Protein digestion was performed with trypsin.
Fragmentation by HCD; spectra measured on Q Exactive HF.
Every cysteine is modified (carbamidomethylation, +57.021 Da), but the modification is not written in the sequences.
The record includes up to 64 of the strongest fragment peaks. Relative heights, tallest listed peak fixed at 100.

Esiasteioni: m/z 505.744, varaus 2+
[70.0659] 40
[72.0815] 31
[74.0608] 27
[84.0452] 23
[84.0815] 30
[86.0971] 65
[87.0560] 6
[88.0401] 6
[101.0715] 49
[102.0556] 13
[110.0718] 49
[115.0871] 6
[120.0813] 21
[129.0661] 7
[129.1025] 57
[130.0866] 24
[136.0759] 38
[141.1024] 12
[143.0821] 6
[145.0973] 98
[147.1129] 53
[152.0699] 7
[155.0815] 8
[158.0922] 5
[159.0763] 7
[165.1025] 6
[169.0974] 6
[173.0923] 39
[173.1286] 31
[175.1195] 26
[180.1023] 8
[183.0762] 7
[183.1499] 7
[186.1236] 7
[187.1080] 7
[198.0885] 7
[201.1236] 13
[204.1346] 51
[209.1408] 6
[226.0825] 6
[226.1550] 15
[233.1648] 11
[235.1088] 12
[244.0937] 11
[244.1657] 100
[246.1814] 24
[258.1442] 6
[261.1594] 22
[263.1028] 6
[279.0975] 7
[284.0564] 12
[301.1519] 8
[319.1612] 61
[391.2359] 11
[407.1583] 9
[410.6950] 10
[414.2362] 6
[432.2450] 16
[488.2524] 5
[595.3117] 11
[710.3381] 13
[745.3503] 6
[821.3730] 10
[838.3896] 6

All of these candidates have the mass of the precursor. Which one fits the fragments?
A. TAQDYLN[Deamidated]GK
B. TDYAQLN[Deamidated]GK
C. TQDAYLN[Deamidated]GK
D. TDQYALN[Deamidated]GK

Result: A, TAQDYLN[Deamidated]GK.

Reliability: firm
What each peak is: 74.0608 (a1) | 84.0452 (immonium Q-17) | 84.0815 (immonium K-17) | 86.0971 (immonium L/I) | 88.0401 (immonium D) | 101.0715 (immonium Q) | 129.1025 (y1-18) | 130.0866 (y1-17) | 136.0759 (immonium Y) | 145.0973 (a2) | 147.1129 (y1) | 155.0815 (b2-18) | 173.0923 (b2) | 186.1236 (y2-18) | 187.1080 (y2-17) | 204.1346 (y2) | 244.0937 (int(QD)) | 279.0975 (int(DY)) | 301.1519 (b3) | 319.1612 (y3) | 407.1583 (int(QDY)) | 410.6950 (y7-18^2+) | 414.2362 (y4-18) | 432.2450 (y4) | 595.3117 (y5) | 710.3381 (y6) | 821.3730 (y7-17) | 838.3896 (y7)